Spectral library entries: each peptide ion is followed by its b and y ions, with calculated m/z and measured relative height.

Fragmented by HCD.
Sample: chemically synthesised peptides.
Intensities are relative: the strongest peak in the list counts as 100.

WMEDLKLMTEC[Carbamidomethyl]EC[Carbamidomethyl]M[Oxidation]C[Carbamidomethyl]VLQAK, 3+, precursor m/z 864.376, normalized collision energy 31
147.113 39 y1
218.150 95 y2
318.127 37 b2
346.208 75 y3
459.293 100 y4
513.232 36 y8^2+
558.361 20 y5
562.197 11 b4
657.769 14 y10^2+
675.281 20 b5
718.392 63 y6
803.376 11 b6
865.427 34 y7
916.460 13 b7
958.924 24 y15^2+
1015.466 16 y16^2+
1025.458 46 y8
1072.979 16 y17^2+
1137.501 28 y18^2+
1154.500 30 y9
1277.590 20 b10
1314.531 24 y10
1443.573 13 y11
1544.621 11 y12
1675.662 13 y13

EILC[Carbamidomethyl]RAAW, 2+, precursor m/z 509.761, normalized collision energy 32
205.097 41 y1
243.134 12 b2
276.134 6 y2
388.697 8 y6^2+
503.272 18 y4
663.303 64 y5
672.350 4 b5
743.387 4 b6
776.387 100 y6
814.424 14 b7

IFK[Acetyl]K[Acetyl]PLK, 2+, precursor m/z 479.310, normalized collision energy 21
147.113 12 y1
261.160 39 b2
349.234 6 y5^2+
357.250 15 y3
422.768 52 y6^2+
431.265 14 b3
527.355 20 y4
601.371 11 b4
697.461 100 y5
811.508 6 b6
844.529 35 y6

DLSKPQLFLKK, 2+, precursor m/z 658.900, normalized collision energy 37
147.113 27 y1
229.118 39 b2
275.208 30 y2
316.150 9 b3
388.292 13 y3
437.281 11 y7^2+
444.245 2 b4
501.329 6 y8^2+
535.360 17 y4
541.298 1 b5
544.845 4 y9^2+
601.387 3 y10^2+
648.444 13 y5
669.357 6 b6
776.503 6 y6
782.441 10 b7
873.556 100 y7
929.509 5 b8
1001.651 7 y8
1042.593 3 b9
1088.683 14 y9

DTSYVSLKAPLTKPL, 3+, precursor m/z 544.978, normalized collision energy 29
132.102 5 y1
217.082 29 b2
229.155 100 y2
304.114 3 b3
334.721 26 y6^2+
357.250 8 y3
370.239 4 y7^2+
434.287 6 y8^2+
458.297 6 y4
467.177 2 b4
490.829 3 y9^2+
534.345 26 y10^2+
566.246 2 b5
571.381 4 y5
583.879 30 y11^2+
665.411 19 y12^2+
668.434 26 y6
708.927 48 y13^2+
739.471 12 y7
867.566 6 y8
965.494 2 b9
980.650 2 y9
1067.682 4 y10
1166.751 1 y11

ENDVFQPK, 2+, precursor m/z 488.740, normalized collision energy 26
147.113 3 y1
244.093 8 b2
244.166 61 y2
309.684 1 y5^2+
359.120 7 b3
372.224 17 y3
424.219 2 y7^2+
458.188 2 b4
519.293 100 y4
618.361 19 y5
733.388 34 y6
847.431 4 y7